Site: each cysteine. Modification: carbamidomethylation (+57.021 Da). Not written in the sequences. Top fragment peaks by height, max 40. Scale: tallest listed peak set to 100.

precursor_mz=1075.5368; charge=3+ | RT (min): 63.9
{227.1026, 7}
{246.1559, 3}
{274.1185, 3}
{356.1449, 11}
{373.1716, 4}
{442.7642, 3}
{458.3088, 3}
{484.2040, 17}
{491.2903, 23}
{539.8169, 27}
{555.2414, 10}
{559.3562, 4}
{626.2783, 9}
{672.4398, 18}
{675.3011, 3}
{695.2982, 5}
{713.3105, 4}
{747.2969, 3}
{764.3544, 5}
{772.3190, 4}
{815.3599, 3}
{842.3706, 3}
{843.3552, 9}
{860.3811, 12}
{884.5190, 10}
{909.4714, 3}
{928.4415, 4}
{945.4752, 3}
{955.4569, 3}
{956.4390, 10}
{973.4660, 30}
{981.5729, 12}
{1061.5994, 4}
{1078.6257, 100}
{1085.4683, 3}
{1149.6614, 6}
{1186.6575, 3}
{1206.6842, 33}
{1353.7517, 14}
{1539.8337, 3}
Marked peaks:
  246.16 y2 +AR
  458.31 y4 +LV
  559.36 y5 +T
  672.44 y6 +L
  884.52 y8 +PD
  442.76 y8^2
  981.57 y9 +P
  491.29 y9^2
  1078.63 y10 +P
  539.82 y10^2
  1149.66 y11 +A
  1206.68 y12 +G
  1353.75 y13 +F
  1539.83 y14 +W
  675.30 b6
  860.38 b8 +NA
  973.47 b9 +I
  1061.60 y10-NH3
  772.32 b7-NH3
  842.37 b8-H2O
  843.36 b8-NH3
  909.47 b9-CH4SO
  955.46 b9-H2O
  956.44 b9-NH3
  945.48 a9
  227.10 int(PE)
  274.12 int(SW)
  356.14 int(PEE)
  484.20 int(PEEQ)
  555.24 int(PEEQA)
  626.28 int(PEEQAA)
Assignment: IGDLM[+15.9949]ENAIPEEQAASWFGAPPPDLTLVAR
Certainty: fairly high, 90%
Formula: C144H222N36O46S | Error: +0.8 ppm | Intensity explained: 92% | Bond coverage: 14 of 29 | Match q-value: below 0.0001 | Residues the ladder does not order: I1-E6, N7-A8, P10-S16, P23-D24, L27-V28, A29-R30

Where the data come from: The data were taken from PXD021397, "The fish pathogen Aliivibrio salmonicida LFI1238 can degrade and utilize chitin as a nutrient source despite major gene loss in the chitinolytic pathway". Organism(s): Aliivibrio salmonicida LFI1238. Recorded for this sample: strain: LFI1238; medium: minimal medium with 1% beta-chitin as sole carbon source; time: mid-exponential phase. Proteins were digested with trypsin. Acquisition details: instrument Q Exactive, fragmentation HCD.